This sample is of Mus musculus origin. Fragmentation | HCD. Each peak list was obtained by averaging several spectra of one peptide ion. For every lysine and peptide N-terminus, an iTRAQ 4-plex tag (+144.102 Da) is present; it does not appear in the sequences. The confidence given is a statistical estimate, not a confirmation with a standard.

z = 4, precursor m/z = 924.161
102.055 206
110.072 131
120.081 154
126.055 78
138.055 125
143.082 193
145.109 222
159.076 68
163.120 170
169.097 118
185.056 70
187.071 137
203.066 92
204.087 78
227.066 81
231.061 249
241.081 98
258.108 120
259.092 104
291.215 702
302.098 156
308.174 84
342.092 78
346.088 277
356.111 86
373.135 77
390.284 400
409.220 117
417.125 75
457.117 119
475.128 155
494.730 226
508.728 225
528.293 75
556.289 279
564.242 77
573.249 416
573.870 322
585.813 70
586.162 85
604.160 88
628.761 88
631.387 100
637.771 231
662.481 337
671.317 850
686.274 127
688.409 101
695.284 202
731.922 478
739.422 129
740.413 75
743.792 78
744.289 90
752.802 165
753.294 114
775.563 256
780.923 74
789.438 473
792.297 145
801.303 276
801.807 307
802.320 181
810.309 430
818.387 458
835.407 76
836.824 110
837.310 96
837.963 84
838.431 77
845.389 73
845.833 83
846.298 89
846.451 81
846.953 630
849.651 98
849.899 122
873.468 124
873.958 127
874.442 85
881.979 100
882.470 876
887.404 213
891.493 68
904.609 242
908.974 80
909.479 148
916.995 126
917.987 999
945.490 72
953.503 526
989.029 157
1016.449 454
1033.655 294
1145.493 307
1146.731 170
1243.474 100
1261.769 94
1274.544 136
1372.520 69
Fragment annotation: 291.22 [y1 +K], 390.28 [y2 +V], 662.48 [y3 +K], 775.56 [y4 +L], 904.61 [y5 +E], 1033.66 [y6 +E], 1146.73 [y7 +L], 573.87 [y7^2], 1261.77 [y8 +D], 631.39 [y8^2], 688.41 [y9^2 +N], 731.92 [y10^2 +S], 789.44 [y11^2 +D], 846.95 [y12^2 +D], 882.47 [y13^2 +A], 917.99 [y14^2 +A], 953.50 [y15^2 +A], 989.03 [y16^2 +A], 308.17 [b1 +Y], 409.22 [b2 +T], 556.29 [b3 +F], 671.32 [b4 +D], 818.39 [b5 +F], 1243.47 [b8 +S[Phospho]EE], 1372.52 [b9 +E], 780.92 [y11-NH3^2], 838.43 [y12-NH3^2], 873.47 [y13-H2O^2], 873.96 [y13-NH3^2], 908.97 [y14-H2O^2], 909.48 [y14-NH3^2], 887.40 [b6-H3PO4], 1016.45 [b7-H3PO4], 1145.49 [b8-H3PO4], 1274.54 [b9-H3PO4], 528.29 [a3], 143.08 [int. AA], 159.08 [int. DA-CO], 185.06 [int. DS-H2O], 187.07 [int. DA], 203.07 [int. DS], 231.06 [int. DD], 241.08 [int. EE-H2O], 258.11 [int. DAA], 259.09 [int. EE], 302.10 [int. DDA], 346.09 [int. DDD], 373.14 [int. DDAA], 417.13 [int. DDDA], 475.13 [int. EDDD], 102.06 [immonium E], 120.08 [immonium F], 145.11 [intact tag]
Suggested sequence: YTFDFS[Phospho]EEEDDDAAAADDSNDLEELKVK
ID confidence: 99%
Lower-ranked matches: none
Modified residues: phosphorylation on S6
Molecular formula: C147[13C]9H234N34[15N]3O64P
Backbone bonds with an ion: 23 of 27
Protein's organism: Mus musculus
Stretches of unproven order: S6-E8